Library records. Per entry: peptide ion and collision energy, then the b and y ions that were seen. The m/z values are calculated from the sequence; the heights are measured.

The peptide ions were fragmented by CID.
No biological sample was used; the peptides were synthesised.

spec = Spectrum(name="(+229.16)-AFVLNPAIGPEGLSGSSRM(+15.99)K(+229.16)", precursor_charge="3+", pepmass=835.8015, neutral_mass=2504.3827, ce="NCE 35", mz=[448.276, 547.344, 584.321, 660.428, 725.880, 774.471, 866.467, 923.488, 942.561, 980.030, 997.530, 1029.564, 1055.645, 1103.099, 1112.667], ab=[33, 50, 17, 50, 17, 100, 67, 33, 33, 33, 33, 17, 33, 33, 17], ann=["b2", "b3", "y9^2", "b4", "y12^2", "b5", "y15^2", "y16^2", "b7", "y17^2", "y7", "y18^2", "b8", "y19^2", "b9"])

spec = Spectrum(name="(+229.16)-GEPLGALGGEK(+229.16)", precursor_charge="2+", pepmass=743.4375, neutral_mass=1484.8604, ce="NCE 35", mz=[287.192, 376.276, 416.234, 505.318, 513.287, 535.824, 562.340, 619.361, 626.371, 683.393, 732.445, 754.430, 803.482, 860.504, 867.514, 924.535, 973.588, 981.557, 1070.641, 1110.599, 1199.683], ab=[9, 18, 51, 4, 6, 3, 10, 37, 15, 16, 16, 19, 12, 32, 19, 7, 6, 4, 100, 17, 3], ann=["b1", "y1", "b2", "y2", "b3", "y9^2", "y3", "y4", "b4", "b5", "y5", "b6", "y6", "y7", "b7", "b8", "y8", "b9", "y9", "b10", "y10"])

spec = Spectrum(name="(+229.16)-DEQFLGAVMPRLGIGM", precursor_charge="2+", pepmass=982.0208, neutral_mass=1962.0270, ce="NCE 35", mz=[345.197, 474.240, 490.269, 602.298, 646.370, 737.390, 743.423, 745.405, 749.367, 793.932, 822.443, 862.451, 874.464, 878.984, 907.495, 919.472, 990.509, 1044.569, 1089.578, 1101.591, 1214.675, 1220.618, 1361.743, 1473.772, 1489.802, 1618.844], ab=[23, 25, 2, 40, 4, 22, 63, 1, 63, 3, 20, 52, 53, 23, 23, 40, 43, 21, 69, 100, 52, 58, 36, 6, 23, 26], ann=["b1", "b2", "y5", "b3", "y6", "b11^2", "y7", "y14^2", "b4", "b12^2", "b13^2", "b5", "y8", "b14^2", "b15^2", "b6", "b7", "y10", "b8", "y11", "y12", "b9", "y13", "b11", "y14", "y15"])

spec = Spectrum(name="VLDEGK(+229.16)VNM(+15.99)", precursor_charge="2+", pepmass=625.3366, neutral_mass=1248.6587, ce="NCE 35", mz=[213.160, 280.096, 328.187, 379.165, 397.226, 436.258, 457.229, 461.747, 485.792, 514.251, 519.260, 542.814, 575.802, 736.422, 793.444, 871.509, 922.487, 970.577, 1037.513, 1084.620], ab=[5, 41, 9, 17, 5, 4, 9, 20, 8, 5, 88, 37, 21, 9, 38, 45, 12, 100, 23, 23], ann=["b2", "y2", "b3", "y3", "y5^2", "b6^2", "b4", "y6^2", "b7^2", "b5", "y7^2", "b8^2", "y8^2", "y4", "y5", "b6", "y6", "b7", "y7", "b8"])

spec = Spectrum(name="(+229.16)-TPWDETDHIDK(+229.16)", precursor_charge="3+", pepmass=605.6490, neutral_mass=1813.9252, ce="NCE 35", mz=[331.218, 371.226, 376.276, 428.740, 479.264, 491.303, 543.785, 614.350, 662.822, 694.338, 720.336, 729.377, 741.446, 742.865, 856.473, 858.419, 959.467, 1074.494, 1211.553], ab=[10, 34, 60, 6, 12, 100, 41, 5, 34, 2, 19, 46, 6, 27, 3, 16, 6, 39, 2], ann=["b1", "y4^2", "y1", "y5^2", "y6^2", "y2", "y7^2", "b3", "b9^2", "y9^2", "b10^2", "b4", "y4", "y10^2", "y5", "b5", "b6", "b7", "b8"])